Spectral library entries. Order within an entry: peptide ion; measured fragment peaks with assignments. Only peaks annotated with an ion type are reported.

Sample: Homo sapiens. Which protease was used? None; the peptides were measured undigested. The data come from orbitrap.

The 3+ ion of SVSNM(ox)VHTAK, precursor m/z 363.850
129.103[100%] "y1-H2O"
159.113[63%] "a2"
130.087[24%] "y1-NH3"
147.113[23%] "y1"
456.258[9%] "y4"
319.199[8%] "y3"
555.327[7%] "y5"
638.365[7%] "y6-CH4SO"
438.248[5%] "y4-H2O"
702.363[5%] "y6"
187.108[5%] "b2"
218.151[4%] "y2"
349.120[3%] "internal SNM(ox)"
Estimated probability: 99%

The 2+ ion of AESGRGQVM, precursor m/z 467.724
734.363[100%] "y7"
173.093[49%] "a2"
686.322[35%] "b7"
757.397[33%] "a8"
658.329[25%] "a7"
150.059[24%] "y1"
201.088[18%] "b2"
647.331[10%] "y6"
863.408[10%] "y8"
717.337[8%] "y7-NH3"
785.392[6%] "b8"
845.396[5%] "y8-H2O"
668.313[5%] "b7-H2O"
301.163[5%] "internal SGR"
249.128[4%] "y2"
558.265[4%] "b6"
358.184[3%] "internal SGRG"
501.243[3%] "b5"
716.353[3%] "y7-H2O"
846.385[3%] "y8-NH3"
590.312[2%] "y5"
186.088[2%] "internal GQ"
530.271[1%] "a6"
Estimated probability: 99%